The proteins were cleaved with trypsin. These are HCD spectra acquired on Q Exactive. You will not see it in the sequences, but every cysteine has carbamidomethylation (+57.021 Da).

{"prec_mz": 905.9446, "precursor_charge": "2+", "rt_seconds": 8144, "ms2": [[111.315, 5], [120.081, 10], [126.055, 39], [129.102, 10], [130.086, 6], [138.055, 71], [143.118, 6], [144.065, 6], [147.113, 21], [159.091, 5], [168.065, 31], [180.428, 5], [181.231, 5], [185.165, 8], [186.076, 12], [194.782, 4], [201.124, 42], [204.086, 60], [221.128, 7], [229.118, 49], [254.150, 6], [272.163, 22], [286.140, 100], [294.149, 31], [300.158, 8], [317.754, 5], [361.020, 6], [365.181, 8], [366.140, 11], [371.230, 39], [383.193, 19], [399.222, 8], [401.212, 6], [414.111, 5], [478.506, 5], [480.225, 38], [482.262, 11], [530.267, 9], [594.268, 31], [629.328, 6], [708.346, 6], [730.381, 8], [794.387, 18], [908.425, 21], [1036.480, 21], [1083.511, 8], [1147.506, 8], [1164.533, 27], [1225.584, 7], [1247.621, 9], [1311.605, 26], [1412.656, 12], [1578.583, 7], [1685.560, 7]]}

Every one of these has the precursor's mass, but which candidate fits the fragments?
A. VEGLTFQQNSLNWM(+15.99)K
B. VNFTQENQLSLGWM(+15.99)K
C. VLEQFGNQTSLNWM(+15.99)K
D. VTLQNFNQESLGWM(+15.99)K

Result: A, VEGLTFQQNSLNWM(+15.99)K. b and y ions matched: 13 for A, 3 for B, 5 for C and 4 for D.

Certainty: almost certain
Annotated peaks: Imm-F 120.081, y1-H2O 129.102, y1-NH3 130.086, y1 147.113, Imm-W 159.091, a2 201.124, b2 229.118, b3 286.140, y2 294.149, a4 371.230, b4 399.222, y3 480.225, b5-H2O 482.262, y4-CH4SO 530.267, y4 594.268, b6-H2O 629.328, y6-CH4SO 730.381, y6 794.387, y7 908.425, y8 1036.480, y9-NH3 1147.506, y9 1164.533, y10 1311.605, y11 1412.656